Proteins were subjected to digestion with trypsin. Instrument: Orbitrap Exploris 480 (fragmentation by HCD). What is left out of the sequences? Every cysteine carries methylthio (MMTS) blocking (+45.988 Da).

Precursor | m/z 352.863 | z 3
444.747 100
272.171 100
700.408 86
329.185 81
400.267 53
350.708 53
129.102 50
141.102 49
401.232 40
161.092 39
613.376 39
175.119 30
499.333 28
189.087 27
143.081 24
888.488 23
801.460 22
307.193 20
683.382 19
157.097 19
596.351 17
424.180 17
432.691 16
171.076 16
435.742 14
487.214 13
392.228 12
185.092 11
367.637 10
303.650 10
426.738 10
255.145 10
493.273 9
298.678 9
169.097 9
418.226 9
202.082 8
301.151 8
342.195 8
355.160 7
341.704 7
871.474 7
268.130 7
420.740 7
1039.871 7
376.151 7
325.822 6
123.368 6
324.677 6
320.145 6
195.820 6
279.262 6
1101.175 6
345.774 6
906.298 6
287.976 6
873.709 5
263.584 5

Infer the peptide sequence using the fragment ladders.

The precursor appears at m/z 352.863 with charge 3+; its neutral mass is 1055.567 Da.

y ions in order from the C-terminus, measured from water plus a proton (19.018):
y1 175.119: +156.101 = R
y2 272.171: +97.052 = P
y3 400.267: +128.096 = K
y4 499.333: +99.066 = V
y5 613.376: +114.043 = N
y6 700.408: +87.032 = S
y7 801.460: +101.052 = T
y8 888.488: +87.028 = S
Last y ion to whole peptide (MH+): 168.09 = a gap consistent with A + P

So far the sequence reads [168.09 Da]STSNVKPR, with masses in place of the unread parts.

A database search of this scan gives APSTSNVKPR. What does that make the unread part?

AP accounts for the 168.09 gap (calc. 168.090).
Peptide mass: 1055.572 Da (calculated).

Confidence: confident, 99%
Peak labels: y1 = 175.119, y2 = 272.171, y3 = 400.267, y4 = 499.333, y5 = 613.376, y5^2+ = 307.193, y6 = 700.408, y6^2+ = 350.708, y7 = 801.460, y7^2+ = 401.232, y8 = 888.488, y8^2+ = 444.747, y9^2+ = 493.273, y9^3+ = 329.185, b2 = 169.097, y2-NH3 = 255.145, y5-NH3 = 596.351, y5-NH3^2+ = 298.678, y6-NH3 = 683.382, y6-H2O^2+ = 341.704, y6-NH3^2+ = 342.195, y7-H2O^2+ = 392.228, y8-H2O^2+ = 435.742, a2 = 141.102, int PS-CO = 157.097, int ST-CO = 161.092, int ST-H2O = 171.076, int PS = 185.092, int ST = 189.087, int SN = 202.082, int SNV = 301.151, int PSTSN = 487.214